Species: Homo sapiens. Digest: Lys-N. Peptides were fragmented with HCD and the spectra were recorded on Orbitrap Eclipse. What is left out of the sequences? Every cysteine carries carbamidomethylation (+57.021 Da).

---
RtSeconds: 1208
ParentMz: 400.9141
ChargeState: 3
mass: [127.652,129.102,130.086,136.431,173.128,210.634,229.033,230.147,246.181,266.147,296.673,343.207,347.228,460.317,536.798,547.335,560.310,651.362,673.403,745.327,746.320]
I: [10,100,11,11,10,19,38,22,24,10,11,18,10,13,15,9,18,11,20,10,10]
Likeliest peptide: KKPTQASITKV (confidence 99%)
Elemental formula: C53H97N15O16
Theoretical neutral mass: 1199.7238 Da
Bond coverage: 5 of 10
Protein's organism: Homo sapiens
Measured neutral mass: 1199.720 Da
Stretches of unproven order: P3-A6, K10-V11
Assignments:
129.102 → b2 2+
246.181 → y2
347.228 → y3
460.317 → y4
547.335 → y5